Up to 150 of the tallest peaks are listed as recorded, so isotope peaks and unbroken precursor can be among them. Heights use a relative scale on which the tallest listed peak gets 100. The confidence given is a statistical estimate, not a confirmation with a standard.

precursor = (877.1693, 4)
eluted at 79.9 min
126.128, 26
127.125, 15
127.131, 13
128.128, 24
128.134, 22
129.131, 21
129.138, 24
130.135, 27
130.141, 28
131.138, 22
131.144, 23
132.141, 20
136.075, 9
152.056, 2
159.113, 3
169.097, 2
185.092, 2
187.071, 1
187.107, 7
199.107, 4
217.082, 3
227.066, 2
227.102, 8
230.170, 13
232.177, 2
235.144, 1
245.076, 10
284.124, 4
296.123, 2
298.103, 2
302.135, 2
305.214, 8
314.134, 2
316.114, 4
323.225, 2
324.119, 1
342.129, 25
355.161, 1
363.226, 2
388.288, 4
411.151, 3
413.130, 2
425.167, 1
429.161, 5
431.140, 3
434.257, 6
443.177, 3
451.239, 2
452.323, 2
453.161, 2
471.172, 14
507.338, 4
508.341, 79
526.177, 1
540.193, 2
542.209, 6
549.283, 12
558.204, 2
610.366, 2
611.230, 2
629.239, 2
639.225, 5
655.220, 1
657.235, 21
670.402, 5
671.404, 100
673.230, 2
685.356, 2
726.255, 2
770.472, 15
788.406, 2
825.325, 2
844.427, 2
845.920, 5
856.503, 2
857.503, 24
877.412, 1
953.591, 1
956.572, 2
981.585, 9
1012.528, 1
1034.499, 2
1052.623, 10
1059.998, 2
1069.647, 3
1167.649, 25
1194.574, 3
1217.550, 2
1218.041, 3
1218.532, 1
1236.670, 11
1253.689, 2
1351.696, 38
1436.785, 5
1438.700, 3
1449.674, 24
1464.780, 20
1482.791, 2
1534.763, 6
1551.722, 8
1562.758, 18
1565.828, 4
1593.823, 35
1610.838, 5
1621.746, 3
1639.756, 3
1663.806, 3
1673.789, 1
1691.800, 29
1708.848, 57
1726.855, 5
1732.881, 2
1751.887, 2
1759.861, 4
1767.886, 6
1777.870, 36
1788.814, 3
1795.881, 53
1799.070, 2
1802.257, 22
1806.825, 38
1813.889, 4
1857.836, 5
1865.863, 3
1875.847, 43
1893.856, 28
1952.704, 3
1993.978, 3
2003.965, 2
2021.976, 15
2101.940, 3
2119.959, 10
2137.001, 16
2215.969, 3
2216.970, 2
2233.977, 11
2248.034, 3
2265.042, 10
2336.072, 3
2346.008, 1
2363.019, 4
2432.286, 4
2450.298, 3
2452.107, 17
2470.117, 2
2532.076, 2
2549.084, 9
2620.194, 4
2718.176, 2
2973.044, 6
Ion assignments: 126.128 reporter ion, 127.125 reporter ion, 127.131 reporter ion, 128.128 reporter ion, 128.134 reporter ion, 129.131 reporter ion, 129.138 reporter ion, 130.135 reporter ion, 130.141 reporter ion, 131.138 reporter ion, 131.144 reporter ion, 132.141 reporter ion, 136.075 immonium Y, 159.113 internal VS-CO, 169.097 internal VS-H2O, 185.092 internal SP, 187.071 internal AD, 187.107 internal VS, 199.107 internal PE-CO, 217.082 internal ED-CO, 227.066 internal ED-H2O, 227.102 internal PE, 245.076 internal ED, 284.124 internal DVS-H2O, 296.123 internal SPE-H2O, 298.103 internal DEA-H2O, 302.135 internal DVS, 305.214 intact tag, 314.134 internal SPE, 316.114 internal DEA, 324.119 internal PED-H2O, 342.129 internal PED, 429.161 internal EDSP, 431.140 internal DEAD, 434.257 b1, 471.172 internal PEDE, 508.341 y2, 542.209 internal PEDEA, 549.283 b2, 657.235 internal PEDEAD, 671.404 y3, 770.472 y4, 857.503 y5, 953.591 a3, 956.572 y6, 981.585 b3, 1052.623 b4, 1167.649 b5, 1236.670 b6-H3PO4, 1351.696 b7-H3PO4, 1449.674 b7, 1464.780 b8-H3PO4, 1534.763 a8, 1562.758 b8, 1593.823 b9-H3PO4, 1663.806 a9, 1673.789 b9-H2O, 1691.800 b9, 1708.848 b10-H3PO4, 1788.814 b10-H2O, 1795.881 b11-H3PO4, 1806.825 b10, 1865.863 a11, 1875.847 b11-H2O, 1893.856 b11, 2021.976 b13-H3PO4, 2101.940 b13-H2O, 2119.959 b13, 2137.001 b14-H3PO4, 2346.008 b15-H2O, 2452.107 b17-H3PO4, 2532.076 b17-H2O, 2718.176 b19-H2O
Call: [+304.2071]-EDK[+304.2071]ADS[+79.9663]DLEDSPEDEADVSVYGK[+304.2071] [good, 95%]
PTMs: a TMTpro tag on the N-terminus, a TMTpro tag on K3, phosphorylation on S6 and a TMTpro tag on K23; Formula: C127[13C]21H233N28[15N]6O60P; Monoisotopic mass: 3504.6491 Da; Matched intensity: 80%; Bonds covered: 16 of 22; From protein: Kinesin-like protein KIF20A (Kif20a, P97329); Residues: 537-559; Species: Mus musculus

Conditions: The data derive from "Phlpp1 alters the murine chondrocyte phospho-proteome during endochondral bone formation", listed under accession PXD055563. Organism of origin: Mus musculus. Sample conditions: material: chondrocytes; extract: phosphopeptide enriched (Fe-NTA); fraction: 08. For digestion, trypsin was used. The mass spectrometer was Orbitrap Fusion Lumos.